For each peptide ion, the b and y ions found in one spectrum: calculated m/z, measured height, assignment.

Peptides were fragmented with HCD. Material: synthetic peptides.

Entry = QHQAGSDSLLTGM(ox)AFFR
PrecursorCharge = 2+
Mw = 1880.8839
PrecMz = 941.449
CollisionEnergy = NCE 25
* mz 175.12 intens 16 <y1>
* mz 266.12 intens 100 <b2>
* mz 322.19 intens 20 <y2>
* mz 394.18 intens 68 <b3>
* mz 465.22 intens 18 <b4>
* mz 469.26 intens 17 <y3>
* mz 522.24 intens 10 <b5>
* mz 540.29 intens 16 <y4>
* mz 609.27 intens 8 <b6>
* mz 687.33 intens 8 <y5>
* mz 724.30 intens 10 <b7>
* mz 744.35 intens 45 <y6>
* mz 808.89 intens 29 <y15++>
* mz 811.33 intens 6 <b8>
* mz 845.40 intens 76 <y7>
* mz 877.42 intens 50 <y16++>
* mz 924.42 intens 97 <b9>
* mz 958.48 intens 55 <y8>
* mz 1037.50 intens 18 <b10>
* mz 1071.57 intens 15 <y9>
* mz 1138.55 intens 5 <b11>
* mz 1158.60 intens 52 <y10>
* mz 1273.62 intens 21 <y11>
* mz 1360.66 intens 26 <y12>
* mz 1417.68 intens 85 <y13>
* mz 1488.72 intens 92 <y14>
* mz 1560.71 intens 4 <b15>
* mz 1616.77 intens 77 <y15>

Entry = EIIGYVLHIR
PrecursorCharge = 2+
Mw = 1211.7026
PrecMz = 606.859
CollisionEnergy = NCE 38
* mz 175.12 intens 17 <y1>
* mz 243.13 intens 29 <b2>
* mz 288.20 intens 9 <y2>
* mz 319.21 intens 4 <y5++>
* mz 356.22 intens 1 <b3>
* mz 400.74 intens 3 <y6++>
* mz 413.24 intens 2 <b4>
* mz 425.26 intens 20 <y3>
* mz 429.25 intens 6 <y7++>
* mz 485.80 intens 3 <y8++>
* mz 538.35 intens 32 <y4>
* mz 637.41 intens 32 <y5>
* mz 675.37 intens 1 <b6>
* mz 800.48 intens 21 <y6>
* mz 857.50 intens 100 <y7>
* mz 970.58 intens 54 <y8>
* mz 1083.67 intens 1 <y9>

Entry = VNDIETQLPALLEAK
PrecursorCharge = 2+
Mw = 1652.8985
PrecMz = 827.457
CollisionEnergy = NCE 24
* mz 147.11 intens 2 <y1>
* mz 214.12 intens 13 <b2>
* mz 218.15 intens 10 <y2>
* mz 329.15 intens 64 <b3>
* mz 347.19 intens 13 <y3>
* mz 442.23 intens 24 <b4>
* mz 460.28 intens 15 <y4>
* mz 542.32 intens 1 <y10++>
* mz 571.27 intens 17 <b5>
* mz 573.36 intens 5 <y5>
* mz 606.85 intens 1 <y11++>
* mz 644.40 intens 2 <y6>
* mz 663.39 intens 2 <y12++>
* mz 672.32 intens 6 <b6>
* mz 720.90 intens 1 <y13++>
* mz 741.45 intens 100 <y7>
* mz 777.92 intens 2 <y14++>
* mz 800.38 intens 15 <b7>
* mz 854.53 intens 47 <y8>
* mz 913.46 intens 23 <b8>
* mz 982.59 intens 25 <y9>
* mz 1010.52 intens 1 <b9>
* mz 1081.55 intens 2 <b10>
* mz 1083.64 intens 60 <y10>
* mz 1212.68 intens 69 <y11>
* mz 1307.72 intens 2 <b12>
* mz 1325.77 intens 9 <y12>
* mz 1436.76 intens 2 <b13>
* mz 1440.79 intens 11 <y13>
* mz 1507.80 intens 1 <b14>
* mz 1554.84 intens 1 <y14>

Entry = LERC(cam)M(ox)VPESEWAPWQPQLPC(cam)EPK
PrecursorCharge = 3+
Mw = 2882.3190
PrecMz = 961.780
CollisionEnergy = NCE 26
* mz 244.17 intens 12 <y2>
* mz 484.75 intens 9 <y8++>
* mz 630.29 intens 35 <y5>
* mz 690.34 intens 74 <y11++>
* mz 717.31 intens 14 <b11++>
* mz 725.86 intens 22 <y12++>
* mz 743.38 intens 5 <y6>
* mz 752.83 intens 33 <b12++>
* mz 801.36 intens 10 <b13++>
* mz 805.37 intens 17 <b6>
* mz 894.40 intens 9 <b14++>
* mz 958.43 intens 13 <b15++>
* mz 968.49 intens 100 <y8>
* mz 1096.55 intens 11 <y9>
* mz 1127.52 intens 10 <b18++>
* mz 1247.54 intens 15 <b10>
* mz 1379.68 intens 46 <y11>
* mz 1450.71 intens 8 <y12>
* mz 1504.66 intens 53 <b12>

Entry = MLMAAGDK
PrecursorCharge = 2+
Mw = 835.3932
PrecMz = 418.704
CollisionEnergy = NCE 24
* mz 147.11 intens 3 <y1>
* mz 245.13 intens 32 <b2>
* mz 262.14 intens 2 <y2>
* mz 296.64 intens 2 <y6++>
* mz 319.16 intens 7 <y3>
* mz 353.18 intens 2 <y7++>
* mz 376.17 intens 3 <b3>
* mz 390.20 intens 15 <y4>
* mz 461.24 intens 23 <y5>
* mz 592.28 intens 100 <y6>
* mz 705.36 intens 37 <y7>

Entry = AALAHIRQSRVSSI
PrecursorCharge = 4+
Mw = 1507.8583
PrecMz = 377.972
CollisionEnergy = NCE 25
* mz 110.07 intens 4 <immonium H>
* mz 132.10 intens 18 <y1>
* mz 143.08 intens 11 <b2>
* mz 219.13 intens 2 <y2>
* mz 256.17 intens 4 <b3>
* mz 327.20 intens 1 <b4>
* mz 368.88 intens 2 <b10+++>
* mz 394.89 intens 22 <y10+++>
* mz 418.57 intens 22 <y11+++>
* mz 430.92 intens 6 <b12+++>
* mz 431.26 intens 4 <b8++>
* mz 456.27 intens 40 <y12+++>
* mz 459.93 intens 22 <b13+++>
* mz 466.77 intens 6 <y8++>
* mz 479.95 intens 41 <y13+++>
* mz 523.31 intens 16 <y9++>
* mz 561.34 intens 2 <y5>
* mz 591.84 intens 33 <y10++>
* mz 627.36 intens 100 <y11++>
* mz 645.87 intens 5 <b12++>
* mz 683.90 intens 9 <y12++>

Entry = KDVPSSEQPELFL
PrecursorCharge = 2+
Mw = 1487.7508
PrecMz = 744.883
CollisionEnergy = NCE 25
* mz 279.17 intens 100 <y2>
* mz 343.20 intens 34 <b3>
* mz 549.26 intens 33 <b10++>
* mz 605.80 intens 97 <b11++>
* mz 618.35 intens 59 <y5>
* mz 679.34 intens 97 <b12++>
* mz 871.42 intens 80 <b8>
* mz 1097.51 intens 57 <b10>
* mz 1146.57 intens 29 <y10>
* mz 1210.59 intens 87 <b11>

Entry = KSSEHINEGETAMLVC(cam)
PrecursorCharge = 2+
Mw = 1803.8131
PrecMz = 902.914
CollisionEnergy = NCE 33
* mz 179.05 intens 100 <y1>
* mz 216.13 intens 1 <b2>
* mz 278.12 intens 56 <y2>
* mz 391.20 intens 6 <y3>
* mz 432.21 intens 3 <b4>
* mz 463.22 intens 3 <b8++>
* mz 491.73 intens 6 <b9++>
* mz 522.24 intens 3 <y4>
* mz 556.25 intens 21 <b10++>
* mz 569.27 intens 19 <b5>
* mz 593.28 intens 2 <y5>
* mz 606.78 intens 49 <b11++>
* mz 642.30 intens 94 <b12++>
* mz 682.35 intens 22 <b6>
* mz 694.33 intens 3 <y6>
* mz 707.82 intens 31 <b13++>
* mz 764.36 intens 10 <b14++>
* mz 796.39 intens 9 <b7>
* mz 813.89 intens 3 <b15++>
* mz 925.44 intens 13 <b8>
* mz 982.46 intens 6 <b9>
* mz 1111.50 intens 13 <b10>
* mz 1212.55 intens 5 <b11>
* mz 1283.59 intens 28 <b12>
* mz 1414.63 intens 25 <b13>
* mz 1527.71 intens 12 <b14>
* mz 1626.78 intens 3 <b15>

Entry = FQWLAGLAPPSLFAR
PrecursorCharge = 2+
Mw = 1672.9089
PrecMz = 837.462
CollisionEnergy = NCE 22
* mz 175.12 intens 1 <y1>
* mz 246.16 intens 1 <y2>
* mz 276.13 intens 11 <b2>
* mz 393.22 intens 2 <y3>
* mz 462.21 intens 13 <b3>
* mz 506.31 intens 1 <y4>
* mz 550.32 intens 1 <y11++>
* mz 575.30 intens 11 <b4>
* mz 593.34 intens 1 <y5>
* mz 606.86 intens 1 <y12++>
* mz 646.33 intens 14 <b5>
* mz 690.39 intens 2 <y6>
* mz 699.90 intens 9 <y13++>
* mz 703.36 intens 6 <b6>
* mz 763.93 intens 1 <y14++>
* mz 787.45 intens 100 <y7>
* mz 816.44 intens 21 <b7>
* mz 858.48 intens 44 <y8>
* mz 887.48 intens 42 <b8>
* mz 971.57 intens 8 <y9>
* mz 984.53 intens 1 <b9>
* mz 1028.59 intens 34 <y10>
* mz 1099.63 intens 23 <y11>
* mz 1212.71 intens 8 <y12>
* mz 1281.70 intens 1 <b12>
* mz 1398.79 intens 5 <y13>
* mz 1428.77 intens 1 <b13>
* mz 1499.80 intens 1 <b14>